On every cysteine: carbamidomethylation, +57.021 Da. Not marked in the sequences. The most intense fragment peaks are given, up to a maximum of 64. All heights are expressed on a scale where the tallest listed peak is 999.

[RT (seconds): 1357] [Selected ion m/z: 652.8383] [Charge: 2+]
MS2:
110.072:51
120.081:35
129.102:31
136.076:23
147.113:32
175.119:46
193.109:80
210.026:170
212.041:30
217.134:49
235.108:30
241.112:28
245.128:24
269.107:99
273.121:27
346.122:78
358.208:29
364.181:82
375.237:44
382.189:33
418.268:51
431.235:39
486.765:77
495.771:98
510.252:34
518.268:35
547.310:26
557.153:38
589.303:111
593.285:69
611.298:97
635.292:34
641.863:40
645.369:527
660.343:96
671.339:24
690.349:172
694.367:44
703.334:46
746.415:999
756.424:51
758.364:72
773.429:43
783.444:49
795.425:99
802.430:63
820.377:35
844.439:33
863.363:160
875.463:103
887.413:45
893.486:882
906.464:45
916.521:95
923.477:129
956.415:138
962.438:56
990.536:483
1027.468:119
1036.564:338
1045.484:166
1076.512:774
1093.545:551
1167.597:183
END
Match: HMIQTFESAIK (prob. 0.99)
Chemical formula: C58H93N15O17S
Mass error: +2.0 ppm
Explained intensity: 24%
Protein: CRAL-TRIO domain-containing protein (PPAR00522_LOCUS8850, A0A7S0UYL0)
Residues: 125-135
Interpreted peaks:
ion	m/z
y1 +K	147.113
y4 +SAI	418.268
y5 +E	547.310
y6 +F	694.367
y7 +T	795.425
y8 +Q	923.477
y9 +I	1036.564
y10 +M	1167.597
b2 +HM	269.107
b3 +I	382.189
b4 +Q	510.252
b5 +T	611.298
b6 +F	758.364
b7 +E	887.413
b9 +SA	1045.484
y1-H2O	129.102
y8-NH3	906.464
b3-H2O	364.181
b5-H2O	593.285
b8-H2O	956.415
b9-H2O	1027.468
a2	241.112
imm. H	110.072
imm. F	120.081

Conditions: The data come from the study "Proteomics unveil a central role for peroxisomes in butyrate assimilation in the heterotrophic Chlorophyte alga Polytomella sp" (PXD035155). Source species: Polytomella sp. SAG 198.80. Sample details: strain: SAG 198.80; material: cells; medium: HBP medium with butyrate (1 gC/L); time: exponential growth phase. Digestion enzyme: trypsin. MS used: Q Exactive HF.